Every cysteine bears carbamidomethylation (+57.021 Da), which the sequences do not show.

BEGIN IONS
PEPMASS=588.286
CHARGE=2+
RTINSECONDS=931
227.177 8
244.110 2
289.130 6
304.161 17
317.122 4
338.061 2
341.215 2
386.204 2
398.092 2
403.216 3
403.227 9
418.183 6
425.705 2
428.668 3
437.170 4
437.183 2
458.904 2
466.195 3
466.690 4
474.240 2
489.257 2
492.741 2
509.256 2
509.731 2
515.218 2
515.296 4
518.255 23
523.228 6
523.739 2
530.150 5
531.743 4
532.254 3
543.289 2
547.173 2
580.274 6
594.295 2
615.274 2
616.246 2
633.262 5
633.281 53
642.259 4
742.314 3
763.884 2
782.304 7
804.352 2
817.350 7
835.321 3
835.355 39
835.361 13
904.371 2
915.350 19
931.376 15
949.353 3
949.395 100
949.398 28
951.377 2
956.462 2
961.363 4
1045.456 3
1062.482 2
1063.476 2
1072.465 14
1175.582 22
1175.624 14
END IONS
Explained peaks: 304.16 y2 | 403.23 y3 | 518.26 y4 | 633.28 y5 | 835.36 y6 | 418.18 y6^2 | 949.40 y7 | 1062.48 y8 | 531.74 y8^2 | 227.18 b2 | 341.22 b3 | 543.29 b4 | 386.20 y3-NH3 | 615.27 y5-H2O | 616.25 y5-NH3 | 817.35 y6-H2O | 931.38 y7-H2O | 466.20 y7-H2O^2 | 466.69 y7-NH3^2 | 1045.46 y8-NH3 | 523.23 y8-NH3^2 | 515.30 a4 | 547.17 internal NW(+15.99)DD
Suggested sequence: LINW(+15.99)DDVER (0.90)
Theoretical neutral mass: 1174.5619 Da | Matched intensity: 41% | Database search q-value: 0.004 | Protein match: Superoxide dismutase (Amuc_1592, B2ULM5) | Protein positions: 198-206 | Organism: Akkermansia muciniphila

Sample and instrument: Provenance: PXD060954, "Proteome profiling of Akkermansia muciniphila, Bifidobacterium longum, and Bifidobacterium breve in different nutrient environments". The sample was prepared from Akkermansia muciniphila ATCC BAA-835. Experimental condition: strain: ATCC BAA-835; treatment: monoculture; medium: BHI base medium; material: cell pellet; time: 24 h. The sample was digested using trypsin. Instrument for these spectra: timsTOF Pro.